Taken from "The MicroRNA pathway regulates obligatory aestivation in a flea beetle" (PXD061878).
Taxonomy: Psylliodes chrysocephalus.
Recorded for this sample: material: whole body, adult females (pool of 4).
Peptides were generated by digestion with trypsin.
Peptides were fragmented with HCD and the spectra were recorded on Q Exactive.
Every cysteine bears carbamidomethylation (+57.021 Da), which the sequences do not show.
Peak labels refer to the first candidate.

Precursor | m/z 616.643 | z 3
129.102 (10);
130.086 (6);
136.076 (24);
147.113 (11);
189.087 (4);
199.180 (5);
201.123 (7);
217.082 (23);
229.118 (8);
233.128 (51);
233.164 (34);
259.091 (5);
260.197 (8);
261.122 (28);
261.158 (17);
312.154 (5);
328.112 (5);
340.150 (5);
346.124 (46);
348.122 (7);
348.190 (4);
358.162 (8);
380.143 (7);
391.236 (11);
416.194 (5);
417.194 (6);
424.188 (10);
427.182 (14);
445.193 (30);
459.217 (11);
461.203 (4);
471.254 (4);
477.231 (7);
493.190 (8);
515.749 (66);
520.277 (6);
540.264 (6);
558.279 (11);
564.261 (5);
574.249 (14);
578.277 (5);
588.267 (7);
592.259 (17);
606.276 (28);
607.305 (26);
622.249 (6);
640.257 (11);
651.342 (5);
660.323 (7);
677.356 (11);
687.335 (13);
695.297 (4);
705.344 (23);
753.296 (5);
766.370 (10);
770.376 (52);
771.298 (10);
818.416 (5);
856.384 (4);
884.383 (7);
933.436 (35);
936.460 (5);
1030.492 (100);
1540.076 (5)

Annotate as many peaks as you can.
y(1)-18 129.102, y(1)-17 130.086, immonium Y 136.076, y(1) 147.113, internal SE-28 189.087, internal IS 201.123, internal SE 217.082, internal EV 229.118, internal PY-28 233.128, a(2) 233.164, internal EE 259.091, y(2) 260.197, internal PY 261.122, b(2) 261.158, internal SEE-18 328.112, internal EEV-18 340.150, internal SEE 346.124, internal SEM 348.122, b(3) 348.190, internal EEV 358.162, internal YSE 380.143, y(3) 391.236, internal PYY 424.188, internal SEEV 445.193, b(4)-18 459.217, internal SEML 461.203, b(4) 477.231, y(8)^2 515.749, y(4) 520.277, a(5) 578.277, b(5)-18 588.267, b(5) 606.276, y(5) 607.305, internal PYYSE 640.257, b(6)-18 687.335, b(6) 705.344, y(6) 770.376, internal PYYSEM 771.298, b(7) 818.416, y(7) 933.436, y(8) 1030.492

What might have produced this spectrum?
FISEEVIPYYSEMLK 99%

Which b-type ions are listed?
b2, b3, b4, b5, b6 and b7.

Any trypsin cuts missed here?
No, none.

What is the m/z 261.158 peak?
For m/z 261.158, the assignment is b(2): the first 2 residues (FI), charge 1+.

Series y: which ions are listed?
y1, y2, y3, y4, y5, y6, y7 and y8.